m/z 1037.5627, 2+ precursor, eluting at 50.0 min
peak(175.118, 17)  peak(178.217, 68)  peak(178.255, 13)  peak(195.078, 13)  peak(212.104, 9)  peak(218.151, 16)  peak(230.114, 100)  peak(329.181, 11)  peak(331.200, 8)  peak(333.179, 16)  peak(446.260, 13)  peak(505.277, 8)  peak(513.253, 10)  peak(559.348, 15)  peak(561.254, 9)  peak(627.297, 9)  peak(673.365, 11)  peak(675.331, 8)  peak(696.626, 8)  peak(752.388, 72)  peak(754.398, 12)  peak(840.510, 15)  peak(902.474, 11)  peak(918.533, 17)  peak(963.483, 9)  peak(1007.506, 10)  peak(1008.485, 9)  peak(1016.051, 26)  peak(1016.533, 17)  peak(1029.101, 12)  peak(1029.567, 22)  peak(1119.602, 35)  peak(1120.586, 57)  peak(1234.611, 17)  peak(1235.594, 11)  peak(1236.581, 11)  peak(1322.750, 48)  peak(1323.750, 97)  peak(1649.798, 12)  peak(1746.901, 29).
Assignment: none found
Observed mass: 2073.111 Da

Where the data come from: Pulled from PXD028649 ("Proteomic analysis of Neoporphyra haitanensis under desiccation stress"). The sample analysed here came from Pyropia haitanensis. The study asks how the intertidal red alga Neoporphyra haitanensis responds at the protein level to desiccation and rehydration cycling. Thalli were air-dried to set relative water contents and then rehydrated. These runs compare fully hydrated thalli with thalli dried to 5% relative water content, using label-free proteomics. Freeze-dried thalli lysed in SDT buffer, acetone-precipitated, trypsin-digested, desalted; peptides fractionated and analysed by nano-LC (Easy-nLC 1200, PepMap C18) MS/MS on an Orbitrap Fusion Lumos; label-free quantification. Recorded for this sample: material: thalli; treatment: desiccation to 5% relative water content. Digested with trypsin. Fragmentation by HCD; spectra measured on Orbitrap Fusion Lumos.